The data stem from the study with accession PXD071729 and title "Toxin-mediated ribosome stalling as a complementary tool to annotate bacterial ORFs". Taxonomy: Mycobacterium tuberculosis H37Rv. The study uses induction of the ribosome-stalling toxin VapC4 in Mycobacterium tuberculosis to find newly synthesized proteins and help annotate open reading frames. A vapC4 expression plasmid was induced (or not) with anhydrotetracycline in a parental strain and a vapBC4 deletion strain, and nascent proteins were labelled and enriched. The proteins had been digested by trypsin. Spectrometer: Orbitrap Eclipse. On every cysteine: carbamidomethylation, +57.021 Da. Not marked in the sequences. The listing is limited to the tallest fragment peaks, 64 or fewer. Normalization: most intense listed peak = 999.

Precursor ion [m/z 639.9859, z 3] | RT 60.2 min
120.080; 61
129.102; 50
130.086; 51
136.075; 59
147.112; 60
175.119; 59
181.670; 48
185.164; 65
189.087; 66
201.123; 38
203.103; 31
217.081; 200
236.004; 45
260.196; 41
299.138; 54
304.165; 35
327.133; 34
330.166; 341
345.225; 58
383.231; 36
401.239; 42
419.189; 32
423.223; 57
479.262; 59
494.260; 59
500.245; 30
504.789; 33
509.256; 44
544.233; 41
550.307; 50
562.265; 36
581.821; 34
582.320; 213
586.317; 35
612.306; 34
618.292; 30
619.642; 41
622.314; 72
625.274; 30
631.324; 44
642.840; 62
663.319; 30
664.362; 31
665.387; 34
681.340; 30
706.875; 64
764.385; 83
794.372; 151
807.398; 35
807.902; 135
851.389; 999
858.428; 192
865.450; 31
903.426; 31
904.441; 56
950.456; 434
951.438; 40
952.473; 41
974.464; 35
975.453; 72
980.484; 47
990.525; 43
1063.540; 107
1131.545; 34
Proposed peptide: TTTSDQNAAAPPRFDGLR, probability 0.99
Calculated mass: 1916.9341 Da
Cleavages seen: 10 of 17
Species: Mycobacterium tuberculosis
Observed mass: 1916.936 Da
Residues whose order the peaks leave open: N7-A8, P11-R13, F14-D15, G16-L17
Explained peaks:
- Imm-F, 120.080
- y1, 175.119
- b2, 203.103
- y5++, 304.165
- y3, 345.225
- y8++, 479.262
- y10++, 550.307
- y12++, 642.840
- y13++, 706.875
- y14++, 764.385
- y15++, 807.902
- y16++, 858.428